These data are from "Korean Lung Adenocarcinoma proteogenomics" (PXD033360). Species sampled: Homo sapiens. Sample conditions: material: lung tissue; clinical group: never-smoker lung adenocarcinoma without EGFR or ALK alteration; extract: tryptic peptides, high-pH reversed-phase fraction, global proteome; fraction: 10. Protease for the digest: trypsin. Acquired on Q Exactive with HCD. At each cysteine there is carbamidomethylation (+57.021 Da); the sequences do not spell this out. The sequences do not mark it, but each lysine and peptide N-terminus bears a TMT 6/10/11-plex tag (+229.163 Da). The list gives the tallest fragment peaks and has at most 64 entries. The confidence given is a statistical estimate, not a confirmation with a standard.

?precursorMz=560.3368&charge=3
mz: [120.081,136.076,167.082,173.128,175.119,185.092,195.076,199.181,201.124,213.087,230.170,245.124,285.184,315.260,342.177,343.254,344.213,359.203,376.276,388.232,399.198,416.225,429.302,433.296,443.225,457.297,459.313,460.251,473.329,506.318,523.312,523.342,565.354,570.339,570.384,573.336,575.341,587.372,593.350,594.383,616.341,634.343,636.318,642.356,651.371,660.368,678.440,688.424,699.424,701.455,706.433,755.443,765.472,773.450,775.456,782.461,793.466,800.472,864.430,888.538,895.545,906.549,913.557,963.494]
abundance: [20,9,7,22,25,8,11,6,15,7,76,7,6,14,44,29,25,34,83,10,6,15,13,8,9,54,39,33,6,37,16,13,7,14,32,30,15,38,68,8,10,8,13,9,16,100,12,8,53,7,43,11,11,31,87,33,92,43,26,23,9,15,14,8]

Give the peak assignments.
175.119 is y1 +R, 359.203 is y3 +PS, 460.251 is y4 +T, 573.336 is y5 +L, 660.368 is y6 +S, 773.450 is y7 +L, 343.254 is b1 +L, 506.318 is b2 +Y, 593.350 is b3 +S, 706.433 is b4 +L, 793.466 is b5 +S, 906.549 is b6 +L, 245.124 is y2-NH3, 342.177 is y3-NH3, 443.225 is y4-NH3, 642.356 is y6-H2O, 755.443 is y7-H2O, 575.341 is b3-H2O, 688.424 is b4-H2O, 775.456 is b5-H2O, 888.538 is b6-H2O, 315.260 is a1, 565.354 is a3, 678.440 is a4, 765.472 is a5, 167.082 is int PS-H2O, 173.128 is int SL-CO, 185.092 is int PS, 201.124 is int SL, 136.076 is imm. Y, 230.170 is cleaved tag

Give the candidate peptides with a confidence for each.
LYSLSLLSLTPSR
Probability: 0.99
Could also be: none

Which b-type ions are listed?
b1, b2, b3, b4, b5 and b6.

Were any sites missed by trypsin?
None.

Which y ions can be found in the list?
y1, y3, y4, y5, y6 and y7.

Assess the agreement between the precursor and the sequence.
A theoretical m/z of 560.3362 puts the error at +1.0 ppm.